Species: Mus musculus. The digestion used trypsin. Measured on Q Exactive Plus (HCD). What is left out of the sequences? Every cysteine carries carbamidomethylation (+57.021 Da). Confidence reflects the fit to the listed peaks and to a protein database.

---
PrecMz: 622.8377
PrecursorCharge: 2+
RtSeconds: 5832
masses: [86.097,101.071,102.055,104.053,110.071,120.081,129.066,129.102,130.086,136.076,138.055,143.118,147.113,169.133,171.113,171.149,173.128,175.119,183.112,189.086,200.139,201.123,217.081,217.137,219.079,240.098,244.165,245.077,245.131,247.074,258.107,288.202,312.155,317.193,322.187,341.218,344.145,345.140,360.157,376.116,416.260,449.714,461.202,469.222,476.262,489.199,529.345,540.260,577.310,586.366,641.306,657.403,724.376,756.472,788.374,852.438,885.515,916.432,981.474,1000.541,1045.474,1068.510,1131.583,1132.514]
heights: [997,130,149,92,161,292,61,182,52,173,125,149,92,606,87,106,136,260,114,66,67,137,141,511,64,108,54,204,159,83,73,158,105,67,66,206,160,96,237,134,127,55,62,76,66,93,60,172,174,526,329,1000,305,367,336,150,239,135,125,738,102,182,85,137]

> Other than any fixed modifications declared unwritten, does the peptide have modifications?
Nope.

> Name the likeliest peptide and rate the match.
LMDEVAGIVAAR [almost certain, 99%]

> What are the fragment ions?
86.097 immonium L/I | 101.071 internal AG-CO | 102.055 immonium E | 104.053 immonium M | 129.066 internal AG | 143.118 internal VA-CO | 171.113 internal VA | 175.119 y1 | 217.081 internal DE-CO | 217.137 a2 | 219.079 internal MD-CO | 245.077 internal DE | 245.131 b2 | 247.074 internal MD | 317.193 y3 | 341.218 internal VAGI | 344.145 internal DEV | 360.157 b3 | 376.116 internal MDE | 416.260 y4 | 461.202 a4 | 489.199 b4 | 529.345 y5 | 586.366 y6 | 657.403 y7 | 756.472 y8 | 885.515 y9 | 1000.541 y10 | 1131.583 y11

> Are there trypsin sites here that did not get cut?
The peptide contains none.

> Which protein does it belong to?
Cytosolic acyl coenzyme A thioester hydrolase (Acot7, Q91V12), residues 254 to 265.